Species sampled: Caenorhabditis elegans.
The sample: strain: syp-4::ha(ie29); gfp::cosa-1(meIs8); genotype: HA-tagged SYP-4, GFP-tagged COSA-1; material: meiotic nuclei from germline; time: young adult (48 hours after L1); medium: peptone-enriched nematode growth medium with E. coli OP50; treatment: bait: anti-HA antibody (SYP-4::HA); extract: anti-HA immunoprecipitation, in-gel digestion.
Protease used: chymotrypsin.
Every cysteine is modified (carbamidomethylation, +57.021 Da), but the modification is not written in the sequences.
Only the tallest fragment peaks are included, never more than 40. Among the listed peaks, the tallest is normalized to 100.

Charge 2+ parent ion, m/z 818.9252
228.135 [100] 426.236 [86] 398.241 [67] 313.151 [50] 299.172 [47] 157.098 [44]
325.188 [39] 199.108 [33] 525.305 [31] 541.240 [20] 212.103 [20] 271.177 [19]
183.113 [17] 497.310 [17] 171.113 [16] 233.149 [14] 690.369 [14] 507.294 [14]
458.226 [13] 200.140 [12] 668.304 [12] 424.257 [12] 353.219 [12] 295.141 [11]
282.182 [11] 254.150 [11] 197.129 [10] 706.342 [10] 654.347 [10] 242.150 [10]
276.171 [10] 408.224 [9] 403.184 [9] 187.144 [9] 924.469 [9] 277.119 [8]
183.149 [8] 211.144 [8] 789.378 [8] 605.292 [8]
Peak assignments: y2+ +TI = 233.149 | y6+ = 690.369 | y8+ +SF = 924.469 | b2+ +GV = 157.098 | b3+ +A = 228.135 | b4+ +A = 299.172 | b5+ +V = 398.241 | a3+ = 200.140 | a4+ = 271.177 | internal VAA = 242.150 | internal TDVS = 403.184 | internal KEAE = 458.226
Suggested sequence: GVAAVTDVSFKEAETI
Confidence: probable, 90%
Other candidates: none
PTMs: none
Molecular formula: C72H117N17O26
Theoretical neutral mass: 1635.8356 Da
Precursor error: +0.2 ppm
Intensity explained: 41%
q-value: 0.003
Taxon: Caenorhabditis elegans
Observed mass: 1635.836 Da
Specificity: one end was not made by the enzyme